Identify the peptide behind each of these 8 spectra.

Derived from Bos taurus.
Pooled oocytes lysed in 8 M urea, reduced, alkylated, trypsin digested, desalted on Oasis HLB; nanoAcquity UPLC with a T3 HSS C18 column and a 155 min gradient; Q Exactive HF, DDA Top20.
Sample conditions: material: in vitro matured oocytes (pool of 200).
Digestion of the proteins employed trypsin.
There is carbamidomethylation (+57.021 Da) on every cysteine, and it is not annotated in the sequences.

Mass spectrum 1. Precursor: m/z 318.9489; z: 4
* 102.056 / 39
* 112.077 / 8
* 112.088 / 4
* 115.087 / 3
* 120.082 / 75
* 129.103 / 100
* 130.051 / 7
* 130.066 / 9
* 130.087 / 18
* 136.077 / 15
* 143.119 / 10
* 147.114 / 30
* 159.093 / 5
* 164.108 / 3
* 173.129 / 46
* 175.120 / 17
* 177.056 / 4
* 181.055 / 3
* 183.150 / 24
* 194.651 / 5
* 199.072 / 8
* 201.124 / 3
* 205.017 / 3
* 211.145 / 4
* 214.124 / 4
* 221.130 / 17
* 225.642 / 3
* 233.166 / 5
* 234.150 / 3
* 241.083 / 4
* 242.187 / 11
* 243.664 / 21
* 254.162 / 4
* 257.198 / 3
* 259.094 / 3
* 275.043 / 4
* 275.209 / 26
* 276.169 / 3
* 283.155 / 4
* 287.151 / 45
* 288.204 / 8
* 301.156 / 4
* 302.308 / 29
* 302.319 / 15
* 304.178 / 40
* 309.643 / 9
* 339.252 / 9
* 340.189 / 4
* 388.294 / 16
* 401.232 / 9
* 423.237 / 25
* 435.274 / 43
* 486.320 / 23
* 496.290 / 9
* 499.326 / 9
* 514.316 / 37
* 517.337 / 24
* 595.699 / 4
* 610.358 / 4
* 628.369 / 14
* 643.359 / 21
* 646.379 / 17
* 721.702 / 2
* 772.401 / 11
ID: LFRPIEELKK
Assignment confidence: 99%
Interpreted peaks: 147.114 -> y(1); 275.209 -> y(2); 388.294 -> y(3); 194.651 -> y(3)^2; 517.337 -> y(4); 646.379 -> y(5); 514.316 -> b(4); 129.103 -> y(1)-H2O; 130.087 -> y(1)-NH3; 257.198 -> y(2)-H2O; 499.326 -> y(4)-H2O; 628.369 -> y(5)-H2O; 233.166 -> a(2); 486.320 -> a(4); 340.189 -> internal-PIE; 401.232 -> internal-FRP; 496.290 -> internal-RPIE; 102.056 -> imm(E); 112.088 -> imm(R-NH3); 120.082 -> imm(F)

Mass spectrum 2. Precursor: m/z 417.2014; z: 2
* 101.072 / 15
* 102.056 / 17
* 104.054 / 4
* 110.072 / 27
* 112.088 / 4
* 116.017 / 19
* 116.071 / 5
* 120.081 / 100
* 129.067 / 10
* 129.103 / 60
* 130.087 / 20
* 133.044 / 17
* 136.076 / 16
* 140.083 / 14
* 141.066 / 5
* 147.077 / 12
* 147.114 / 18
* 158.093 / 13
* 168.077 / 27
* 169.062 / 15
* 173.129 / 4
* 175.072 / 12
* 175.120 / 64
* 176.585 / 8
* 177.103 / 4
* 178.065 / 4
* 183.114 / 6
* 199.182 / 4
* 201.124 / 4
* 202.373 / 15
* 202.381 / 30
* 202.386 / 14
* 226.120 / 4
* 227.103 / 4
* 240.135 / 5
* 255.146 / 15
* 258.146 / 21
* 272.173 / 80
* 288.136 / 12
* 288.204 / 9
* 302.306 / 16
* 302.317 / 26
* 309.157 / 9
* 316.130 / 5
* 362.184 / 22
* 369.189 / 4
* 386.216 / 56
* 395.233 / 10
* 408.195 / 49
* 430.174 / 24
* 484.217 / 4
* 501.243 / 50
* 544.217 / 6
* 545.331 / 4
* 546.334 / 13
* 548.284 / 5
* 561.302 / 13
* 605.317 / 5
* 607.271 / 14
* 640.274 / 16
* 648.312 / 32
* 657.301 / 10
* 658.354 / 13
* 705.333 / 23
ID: QGFDNPR
Assignment confidence: 99%
Interpreted peaks: 175.120 -> y(1); 272.173 -> y(2); 386.216 -> y(3); 501.243 -> y(4); 648.312 -> y(5); 705.333 -> y(6); 255.146 -> y(2)-NH3; 369.189 -> y(3)-NH3; 484.217 -> y(4)-NH3; 168.077 -> b(2)-H2O; 169.062 -> b(2)-NH3; 316.130 -> b(3)-NH3; 430.174 -> b(4)-H2O; 544.217 -> b(5)-H2O; 101.072 -> a(1); 158.093 -> a(2); 408.195 -> precursor-H2O^2; 112.088 -> imm(R-NH3); 120.081 -> imm(F)

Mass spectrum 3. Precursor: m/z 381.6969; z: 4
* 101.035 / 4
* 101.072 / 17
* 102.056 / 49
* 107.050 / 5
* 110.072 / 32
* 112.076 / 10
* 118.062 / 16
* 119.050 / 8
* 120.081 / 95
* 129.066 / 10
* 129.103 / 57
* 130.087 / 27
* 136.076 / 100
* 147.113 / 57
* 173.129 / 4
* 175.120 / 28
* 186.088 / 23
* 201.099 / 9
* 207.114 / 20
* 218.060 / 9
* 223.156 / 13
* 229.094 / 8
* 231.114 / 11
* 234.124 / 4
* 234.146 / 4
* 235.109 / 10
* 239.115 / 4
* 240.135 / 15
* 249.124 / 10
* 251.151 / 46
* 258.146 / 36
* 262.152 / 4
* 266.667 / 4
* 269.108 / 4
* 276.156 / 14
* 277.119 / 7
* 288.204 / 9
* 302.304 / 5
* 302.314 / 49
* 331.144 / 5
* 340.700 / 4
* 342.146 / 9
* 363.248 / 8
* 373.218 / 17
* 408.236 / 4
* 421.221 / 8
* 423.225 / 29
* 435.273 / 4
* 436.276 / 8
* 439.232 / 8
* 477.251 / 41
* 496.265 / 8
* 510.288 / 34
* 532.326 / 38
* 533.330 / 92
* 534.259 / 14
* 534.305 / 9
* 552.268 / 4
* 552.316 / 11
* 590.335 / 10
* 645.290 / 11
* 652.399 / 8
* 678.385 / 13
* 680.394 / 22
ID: KLMHVAYEEFEK
Assignment confidence: 99%
Interpreted peaks: 147.113 -> y(1); 276.156 -> y(2); 423.225 -> y(3); 552.268 -> y(4); 510.288 -> b(4); 680.394 -> b(6); 340.700 -> b(6)^2; 129.103 -> y(1)-H2O; 130.087 -> y(1)-NH3; 258.146 -> y(2)-H2O; 534.259 -> y(4)-H2O; 652.399 -> a(6); 102.056 -> imm(E); 110.072 -> imm(H); 120.081 -> imm(F); 136.076 -> imm(Y)

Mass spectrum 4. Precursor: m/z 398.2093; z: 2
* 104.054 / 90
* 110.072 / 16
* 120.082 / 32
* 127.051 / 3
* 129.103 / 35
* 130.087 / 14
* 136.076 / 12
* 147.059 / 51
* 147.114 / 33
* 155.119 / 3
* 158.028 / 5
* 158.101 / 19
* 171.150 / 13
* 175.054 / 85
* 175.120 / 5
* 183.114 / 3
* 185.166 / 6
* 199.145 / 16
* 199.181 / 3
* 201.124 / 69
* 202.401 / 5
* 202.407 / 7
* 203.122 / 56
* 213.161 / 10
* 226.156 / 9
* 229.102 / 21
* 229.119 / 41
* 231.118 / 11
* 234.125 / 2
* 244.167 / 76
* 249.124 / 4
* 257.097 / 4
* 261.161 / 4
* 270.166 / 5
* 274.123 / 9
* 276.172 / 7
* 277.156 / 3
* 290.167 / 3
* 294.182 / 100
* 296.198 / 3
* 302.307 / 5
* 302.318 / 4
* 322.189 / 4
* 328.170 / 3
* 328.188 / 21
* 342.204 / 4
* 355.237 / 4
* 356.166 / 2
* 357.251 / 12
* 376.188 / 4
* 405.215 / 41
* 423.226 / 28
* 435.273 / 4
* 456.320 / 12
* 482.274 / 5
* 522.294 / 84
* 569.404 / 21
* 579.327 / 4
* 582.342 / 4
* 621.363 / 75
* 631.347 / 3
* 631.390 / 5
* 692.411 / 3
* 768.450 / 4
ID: AMAVEFK
Assignment confidence: 85%
Interpreted peaks: 147.114 -> y(1); 294.182 -> y(2); 423.226 -> y(3); 522.294 -> y(4); 274.123 -> b(3); 129.103 -> y(1)-H2O; 130.087 -> y(1)-NH3; 276.172 -> y(2)-H2O; 277.156 -> y(2)-NH3; 405.215 -> y(3)-H2O; 376.188 -> internal-VEF; 104.054 -> imm(M); 120.082 -> imm(F)

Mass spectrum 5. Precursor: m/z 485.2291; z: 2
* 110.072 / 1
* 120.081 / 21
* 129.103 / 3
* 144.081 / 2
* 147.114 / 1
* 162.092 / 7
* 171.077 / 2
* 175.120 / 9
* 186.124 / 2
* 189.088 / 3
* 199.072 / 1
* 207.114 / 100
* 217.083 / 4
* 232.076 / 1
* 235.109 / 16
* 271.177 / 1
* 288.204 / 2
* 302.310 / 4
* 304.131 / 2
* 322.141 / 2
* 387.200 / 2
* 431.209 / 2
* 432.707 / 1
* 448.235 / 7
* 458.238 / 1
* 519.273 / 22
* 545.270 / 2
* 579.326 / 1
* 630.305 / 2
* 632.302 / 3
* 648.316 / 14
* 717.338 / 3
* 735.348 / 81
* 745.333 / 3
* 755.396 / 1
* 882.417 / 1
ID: SFSEACLR
Assignment confidence: 99%
Interpreted peaks: 175.120 -> y(1); 288.204 -> y(2); 448.235 -> y(3); 519.273 -> y(4); 648.316 -> y(5); 735.348 -> y(6); 882.417 -> y(7); 235.109 -> b(2); 322.141 -> b(3); 271.177 -> y(2)-NH3; 431.209 -> y(3)-NH3; 630.305 -> y(5)-H2O; 717.338 -> y(6)-H2O; 432.707 -> y(7)-H2O^2; 304.131 -> b(3)-H2O; 207.114 -> a(2); 189.088 -> internal-SE-CO; 199.072 -> internal-SE-H2O; 217.083 -> internal-SE; 232.076 -> internal-AC; 120.081 -> imm(F)

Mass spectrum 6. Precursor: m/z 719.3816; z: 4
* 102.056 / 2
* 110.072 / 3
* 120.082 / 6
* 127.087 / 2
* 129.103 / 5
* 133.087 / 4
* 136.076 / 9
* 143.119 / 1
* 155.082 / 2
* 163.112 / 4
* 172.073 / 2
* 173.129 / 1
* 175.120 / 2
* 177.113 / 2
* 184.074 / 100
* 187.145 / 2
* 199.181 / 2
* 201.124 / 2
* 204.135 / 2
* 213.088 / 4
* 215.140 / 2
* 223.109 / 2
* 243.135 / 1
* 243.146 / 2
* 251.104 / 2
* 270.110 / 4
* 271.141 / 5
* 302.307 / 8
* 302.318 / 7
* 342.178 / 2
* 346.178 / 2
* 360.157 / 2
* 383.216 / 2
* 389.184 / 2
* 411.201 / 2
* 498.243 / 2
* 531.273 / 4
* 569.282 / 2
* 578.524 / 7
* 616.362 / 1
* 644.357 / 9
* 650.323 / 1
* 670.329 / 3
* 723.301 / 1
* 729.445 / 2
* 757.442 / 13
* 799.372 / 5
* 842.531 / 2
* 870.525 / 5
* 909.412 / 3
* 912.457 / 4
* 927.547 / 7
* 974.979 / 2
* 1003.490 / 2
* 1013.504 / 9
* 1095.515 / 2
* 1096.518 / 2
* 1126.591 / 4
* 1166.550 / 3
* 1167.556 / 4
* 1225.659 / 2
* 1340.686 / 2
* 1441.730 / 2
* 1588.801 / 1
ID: RTLCLLLGPDFFTDVITIETADHAR
Assignment confidence: 99%
Interpreted peaks: 175.120 -> y(1); 383.216 -> y(3); 498.243 -> y(4); 569.282 -> y(5); 670.329 -> y(6); 799.372 -> y(7); 912.457 -> y(8); 1013.504 -> y(9); 1126.591 -> y(10); 1225.659 -> y(11); 1340.686 -> y(12); 1441.730 -> y(13); 1588.801 -> y(14); 531.273 -> b(4); 644.357 -> b(5); 757.442 -> b(6); 870.525 -> b(7); 927.547 -> b(8); 616.362 -> a(5); 729.445 -> a(6); 842.531 -> a(7); 270.110 -> internal-GPD; 360.157 -> internal-PDF; 723.301 -> internal-PDFFTD; 102.056 -> imm(E); 110.072 -> imm(H); 120.082 -> imm(F)

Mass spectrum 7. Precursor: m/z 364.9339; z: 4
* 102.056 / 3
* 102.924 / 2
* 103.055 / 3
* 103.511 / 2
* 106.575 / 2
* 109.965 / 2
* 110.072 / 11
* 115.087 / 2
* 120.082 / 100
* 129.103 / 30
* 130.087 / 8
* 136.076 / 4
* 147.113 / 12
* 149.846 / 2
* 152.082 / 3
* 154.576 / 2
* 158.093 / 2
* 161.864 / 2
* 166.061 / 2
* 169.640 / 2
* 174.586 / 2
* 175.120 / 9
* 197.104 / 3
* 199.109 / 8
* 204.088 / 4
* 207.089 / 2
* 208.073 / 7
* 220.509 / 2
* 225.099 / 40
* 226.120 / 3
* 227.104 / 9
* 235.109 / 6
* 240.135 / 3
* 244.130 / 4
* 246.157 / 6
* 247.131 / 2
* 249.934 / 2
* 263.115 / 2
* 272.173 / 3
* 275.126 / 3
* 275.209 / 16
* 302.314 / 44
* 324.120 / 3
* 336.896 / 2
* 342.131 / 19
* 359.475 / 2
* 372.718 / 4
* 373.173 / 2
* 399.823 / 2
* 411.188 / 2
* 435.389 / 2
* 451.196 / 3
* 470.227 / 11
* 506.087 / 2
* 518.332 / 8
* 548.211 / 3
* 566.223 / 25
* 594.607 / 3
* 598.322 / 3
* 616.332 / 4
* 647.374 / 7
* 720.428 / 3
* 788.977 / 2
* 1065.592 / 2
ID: SHPEDFPEKDKK
Assignment confidence: 99%
Interpreted peaks: 147.113 -> y(1); 275.209 -> y(2); 518.332 -> y(4); 647.374 -> y(5); 372.718 -> y(6)^2; 225.099 -> b(2); 451.196 -> b(4); 566.223 -> b(5); 129.103 -> y(1)-H2O; 130.087 -> y(1)-NH3; 207.089 -> b(2)-H2O; 548.211 -> b(5)-H2O; 197.104 -> a(2); 199.109 -> internal-PE-CO; 227.104 -> internal-PE; 244.130 -> internal-KD; 324.120 -> internal-PED-H2O; 342.131 -> internal-PED; 373.173 -> internal-EKD; 470.227 -> internal-PEKD; 598.322 -> internal-PEKDK; 102.056 -> imm(E); 110.072 -> imm(H); 120.082 -> imm(F)

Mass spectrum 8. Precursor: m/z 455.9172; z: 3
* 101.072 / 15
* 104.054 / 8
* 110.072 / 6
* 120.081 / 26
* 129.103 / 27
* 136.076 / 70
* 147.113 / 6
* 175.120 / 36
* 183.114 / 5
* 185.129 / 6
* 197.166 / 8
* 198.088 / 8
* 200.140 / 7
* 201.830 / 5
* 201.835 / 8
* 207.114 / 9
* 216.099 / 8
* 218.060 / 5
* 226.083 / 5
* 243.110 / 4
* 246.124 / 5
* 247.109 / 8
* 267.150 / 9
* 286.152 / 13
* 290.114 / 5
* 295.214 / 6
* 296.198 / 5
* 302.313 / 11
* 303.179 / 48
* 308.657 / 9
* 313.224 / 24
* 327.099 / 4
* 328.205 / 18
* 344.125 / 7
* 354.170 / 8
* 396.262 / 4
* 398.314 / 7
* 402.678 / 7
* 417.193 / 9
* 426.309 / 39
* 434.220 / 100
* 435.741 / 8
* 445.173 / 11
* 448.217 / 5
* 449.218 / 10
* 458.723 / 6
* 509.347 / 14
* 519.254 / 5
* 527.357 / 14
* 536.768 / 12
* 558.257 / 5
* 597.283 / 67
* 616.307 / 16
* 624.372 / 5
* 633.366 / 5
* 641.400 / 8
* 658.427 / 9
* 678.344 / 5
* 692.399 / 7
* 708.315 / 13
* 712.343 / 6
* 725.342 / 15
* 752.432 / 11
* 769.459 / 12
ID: KAILTNQYMQR
Assignment confidence: 99%
Interpreted peaks: 175.120 -> y(1); 303.179 -> y(2); 434.220 -> y(3); 597.283 -> y(4); 725.342 -> y(5); 200.140 -> b(2); 313.224 -> b(3); 426.309 -> b(4); 527.357 -> b(5); 641.400 -> b(6); 769.459 -> b(7); 286.152 -> y(2)-NH3; 417.193 -> y(3)-NH3; 708.315 -> y(5)-NH3; 183.114 -> b(2)-NH3; 295.214 -> b(3)-H2O; 296.198 -> b(3)-NH3; 509.347 -> b(5)-H2O; 624.372 -> b(6)-NH3; 752.432 -> b(7)-NH3; 398.314 -> a(4); 185.129 -> internal-AI; 198.088 -> internal-TN-H2O; 216.099 -> internal-TN; 243.110 -> internal-NQ; 101.072 -> imm(Q); 104.054 -> imm(M); 136.076 -> imm(Y)